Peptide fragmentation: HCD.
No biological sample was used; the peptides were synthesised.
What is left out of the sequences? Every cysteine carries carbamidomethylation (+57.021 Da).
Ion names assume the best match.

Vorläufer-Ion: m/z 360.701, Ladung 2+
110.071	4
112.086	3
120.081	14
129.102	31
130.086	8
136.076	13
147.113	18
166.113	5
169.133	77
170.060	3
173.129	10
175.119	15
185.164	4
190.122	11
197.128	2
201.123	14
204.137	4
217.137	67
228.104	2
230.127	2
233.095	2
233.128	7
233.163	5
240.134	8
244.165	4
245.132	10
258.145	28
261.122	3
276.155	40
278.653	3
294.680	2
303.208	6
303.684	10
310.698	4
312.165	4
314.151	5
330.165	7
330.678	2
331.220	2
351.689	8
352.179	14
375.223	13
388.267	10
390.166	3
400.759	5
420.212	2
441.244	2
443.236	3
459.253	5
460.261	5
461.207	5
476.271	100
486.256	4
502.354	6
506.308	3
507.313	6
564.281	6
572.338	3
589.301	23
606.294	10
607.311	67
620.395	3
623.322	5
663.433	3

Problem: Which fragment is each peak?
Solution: 129.102 (y1-H2O), 130.086 (y1-NH3), 147.113 (y1), 173.129 (int TV-CO), 201.123 (int TV), 217.137 (a2), 230.127 (y4-NH3²⁺), 233.095 (int MT), 245.132 (b2), 258.145 (y2-H2O), 276.155 (y2), 330.165 (int TVE), 375.223 (y3), 461.207 (int MTVE), 476.271 (y4), 589.301 (y5-H2O), 607.311 (y5)

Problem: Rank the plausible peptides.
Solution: LMTVEK (prob. 99%)